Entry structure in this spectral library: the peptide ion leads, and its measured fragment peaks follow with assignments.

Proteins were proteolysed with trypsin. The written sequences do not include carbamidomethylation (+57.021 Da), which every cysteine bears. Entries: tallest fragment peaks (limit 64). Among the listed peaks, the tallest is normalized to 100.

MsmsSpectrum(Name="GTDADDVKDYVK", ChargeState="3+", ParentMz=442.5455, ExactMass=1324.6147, ions={129.102: (100, "y1-H2O"), 147.113: (89, "y1"), 159.076: (88, "b2"), 731.392: 83, 131.081: (73, "a2"), 136.076: (64, "imm(Y)"), 130.086: (61, "y1-NH3"), 787.440: 53, 475.261: 50, 360.235: 45, 186.087: 44, 113.071: 44, 652.365: (43, "y5"), 187.071: 43, 524.271: (41, "y4"), 414.726: 38, 127.087: 37, 141.066: (37, "b2-H2O"), 115.087: 35, 302.098: (34, "int DAD"), 584.278: (33, "y10²⁺"), 491.247: (32, "y8²⁺"), 175.119: 32, 143.082: 31, 588.344: 30, 526.766: (30, "y9²⁺"), 417.125: (27, "int DADD"), 472.288: 26, 155.081: 25, 409.245: (24, "y3"), 376.220: (24, "y6²⁺"), 886.509: 23, 433.735: (23, "y7²⁺"), 686.380: 23, 561.286: 23, 716.404: 21, 981.491: (21, "y8"), 506.260: (21, "y4-H2O"), 171.149: 21, 866.462: (18, "y7"), 299.171: 18, 751.434: (18, "y6"), 185.165: 17, 213.159: 17, 110.071: 17, 101.071: 17, 200.103: 16, 169.061: 16, 484.262: 16, 674.372: 15, 257.124: 14, 446.260: 14, 256.092: (14, "b3-H2O"), 120.081: 14, 557.183: (14, "b6-H2O"), 187.144: 13, 759.314: 13, 129.066: 12, 597.347: 12, 199.144: 12, 394.224: 12, 922.376: 12, 171.113: 11, 251.102: 11})
How sure: 99%

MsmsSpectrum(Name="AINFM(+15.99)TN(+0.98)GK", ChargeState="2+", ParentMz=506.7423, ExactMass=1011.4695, ions={157.133: (100, "a2"), 764.356: (30, "y7-CH4SO"), 828.354: (29, "y7"), 129.102: (23, "y1-H2O"), 497.810: 22, 420.207: (19, "y4"), 175.119: 19, 319.160: (18, "y3"), 714.376: 18, 185.128: (18, "b2"), 204.134: (17, "y2"), 136.076: 13, 567.244: (13, "y5"), 147.112: (12, "y1"), 714.309: (12, "y6"), 215.630: 12, 215.617: 11, 120.081: (9, "imm(F)"), 357.691: 8, 299.171: (8, "b3"), 171.113: 8, 158.092: 7, 260.196: 7, 247.143: 7, 747.329: 7, 811.330: (4, "y7-NH3"), 746.348: 4, 653.409: 4, 434.235: 4, 488.279: 4, 900.435: 4, 217.082: (4, "int TN(+0.98)"), 855.537: 4, 173.128: 4, 262.118: (4, "int NF"), 724.300: 3, 887.417: 3, 549.232: (3, "y5-H2O"), 810.341: (3, "y7-H2O"), 110.071: 3, 503.246: (3, "y5-CH4SO"), 650.313: (3, "y6-CH4SO"), 201.123: 3, 303.349: 3, 540.323: 3, 102.055: 3, 234.124: (3, "int NF-CO"), 181.060: 3, 402.196: (3, "y4-H2O"), 219.149: 3, 301.057: 2, 157.108: 2, 159.076: 2, 617.320: 2, 245.077: 2, 119.515: 2, 584.313: 2, 660.294: 2, 141.102: 2, 229.117: 2, 129.065: 2, 130.086: (2, "y1-NH3")})
How sure: 99%

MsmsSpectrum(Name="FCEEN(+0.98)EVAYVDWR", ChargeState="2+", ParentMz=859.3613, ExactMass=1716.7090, ions={361.198: (100, "y2"), 165.102: 48, 809.394: (44, "y6"), 120.081: (38, "imm(F)"), 308.106: (31, "b2"), 1152.532: (30, "y9"), 1410.613: (29, "y11"), 908.460: (27, "y7"), 1281.572: (24, "y10"), 303.325: 24, 175.119: (22, "y1"), 1037.499: (21, "y8"), 738.355: (20, "y5"), 211.107: (17, "int EV-H2O"), 229.119: (17, "int EV"), 476.225: (9, "y3"), 283.092: 9, 186.124: 8, 437.148: (8, "b3"), 136.076: (7, "imm(Y)"), 575.293: (7, "y4"), 534.149: (6, "int CEEN(+0.98)"), 419.124: (6, "int CEE"), 346.139: 6, 360.139: 6, 290.080: (6, "int CE"), 1124.512: 6, 291.079: 6, 262.084: (6, "int CE-CO"), 446.058: 5, 129.102: 5, 217.097: 5, 169.097: 5})
How sure: 99%

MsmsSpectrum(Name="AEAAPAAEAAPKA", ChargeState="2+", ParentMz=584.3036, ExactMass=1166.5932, ions={825.444: (100, "y9"), 272.123: (72, "b3"), 386.239: (70, "y4"), 143.081: (68, "int AA"), 413.226: (55, "y9²⁺"), 136.076: 54, 207.112: 42, 115.087: (34, "int AA-CO"), 934.445: 31, 728.392: (29, "y8"), 657.355: (28, "y7"), 201.087: (25, "b2"), 169.097: (23, "int AP"), 240.134: (21, "int AAP"), 440.213: (21, "b5"), 457.275: (21, "y5"), 235.107: 16, 896.482: (15, "y10"), 369.177: (14, "int EAAP"), 586.318: (13, "y6"), 343.161: (13, "b4"), 141.102: (12, "int AP-CO"), 1005.484: 10, 218.149: (10, "y2"), 475.251: 10, 847.411: 10, 679.340: 9, 351.166: 7, 311.171: (7, "int AAPA"), 147.113: 7, 588.332: 6, 129.102: 6, 102.055: (6, "imm(E)"), 608.304: 6, 216.729: 6, 346.207: 5, 298.139: 5, 790.392: 5, 703.360: 5, 300.119: 5, 511.250: (5, "b6"), 412.218: (4, "a5"), 244.129: (4, "a3"), 323.171: 4, 315.166: (4, "a4"), 329.181: (4, "y7²⁺"), 439.264: 4, 173.092: (4, "a2"), 422.203: (3, "b5-H2O"), 457.239: 3, 448.744: (3, "y10²⁺"), 347.119: 3, 1025.523: 3, 328.197: 3, 341.182: 2, 280.129: 2, 155.081: 2, 130.086: 2, 788.338: 2, 368.228: (2, "y4-H2O"), 916.435: 2, 119.049: 2, 537.264: 2, 282.108: 2})
How sure: 98%